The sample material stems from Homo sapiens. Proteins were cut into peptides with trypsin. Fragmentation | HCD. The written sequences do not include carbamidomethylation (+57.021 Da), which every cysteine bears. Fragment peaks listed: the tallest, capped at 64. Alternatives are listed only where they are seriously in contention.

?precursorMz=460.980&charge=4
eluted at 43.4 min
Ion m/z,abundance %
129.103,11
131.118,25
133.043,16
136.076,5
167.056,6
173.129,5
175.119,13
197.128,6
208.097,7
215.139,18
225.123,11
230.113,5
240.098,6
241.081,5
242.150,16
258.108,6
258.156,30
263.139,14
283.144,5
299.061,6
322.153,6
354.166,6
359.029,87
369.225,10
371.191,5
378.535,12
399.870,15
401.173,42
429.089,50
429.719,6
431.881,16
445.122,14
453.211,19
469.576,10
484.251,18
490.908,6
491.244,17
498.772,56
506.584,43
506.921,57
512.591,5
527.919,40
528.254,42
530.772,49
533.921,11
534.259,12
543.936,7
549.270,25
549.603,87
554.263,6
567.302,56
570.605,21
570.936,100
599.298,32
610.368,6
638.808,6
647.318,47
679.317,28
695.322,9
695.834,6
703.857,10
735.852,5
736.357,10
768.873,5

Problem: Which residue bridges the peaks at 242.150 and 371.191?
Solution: The observed gap, 129.041, agrees with the residue mass of glutamate (E), 129.043.

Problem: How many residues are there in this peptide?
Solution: The peptide is 14 residues long.

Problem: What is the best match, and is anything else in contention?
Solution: LQELCHGWLRPEM(ox)R (99%)

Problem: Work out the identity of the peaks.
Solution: 133.043 = Imm-C(cam), 175.119 = y(1), 225.123 = b(2)-NH3, 242.150 = b(2), 258.156 = y(2)-CH4SO, 322.153 = y(2), 354.166 = b(3)-NH3, 371.191 = b(3), 399.870 = y(9)^3+, 431.881 = b(10)^3+, 453.211 = y(10)^3+, 484.251 = y(4)-CH4SO, 490.908 = y(11)^3+, 498.772 = y(8)-CH4SO^2+, 530.772 = y(8)^2+, 533.921 = y(12)^3+, 534.259 = y(12)^3+ isotope, 567.302 = y(9)-CH4SO^2+, 599.298 = y(9)^2+, 638.808 = b(10)-NH3^2+, 647.318 = b(10)^2+, 679.317 = y(10)^2+, 703.857 = y(11)-CH4SO^2+, 735.852 = y(11)^2+